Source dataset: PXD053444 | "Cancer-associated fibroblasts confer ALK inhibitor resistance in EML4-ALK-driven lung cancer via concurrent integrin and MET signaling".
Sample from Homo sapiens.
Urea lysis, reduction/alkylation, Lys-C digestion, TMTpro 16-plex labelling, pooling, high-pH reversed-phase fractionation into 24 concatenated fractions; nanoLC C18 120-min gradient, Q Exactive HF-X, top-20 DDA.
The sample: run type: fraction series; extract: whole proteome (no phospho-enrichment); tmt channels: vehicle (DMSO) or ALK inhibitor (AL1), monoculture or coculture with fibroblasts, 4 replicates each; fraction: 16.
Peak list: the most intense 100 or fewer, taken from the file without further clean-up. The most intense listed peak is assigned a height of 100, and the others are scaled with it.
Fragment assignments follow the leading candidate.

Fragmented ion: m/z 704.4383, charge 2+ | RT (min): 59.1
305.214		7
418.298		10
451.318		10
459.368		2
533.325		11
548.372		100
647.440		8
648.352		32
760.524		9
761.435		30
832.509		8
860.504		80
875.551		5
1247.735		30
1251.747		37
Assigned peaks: y1 (451.318), y2 (548.372), y3 (647.440), y4 (760.524), y5 (875.551), b1 (418.298), b2 (533.325), b3 (648.352), b4 (761.435), b5 (860.504), a5 (832.509), intact tag (305.214)
Proposed sequence: [+304.2071]-LDDLVPK[+304.2071]
Confidence: confident, 99%
Elemental formula: C52[13C]14H112N10[15N]4O18 | Calculated mass: 1406.8630 Da | Error: -0.7 ppm | Intensity explained: 82% | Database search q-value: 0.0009 | Organism: Homo sapiens | Stretches of unproven order: none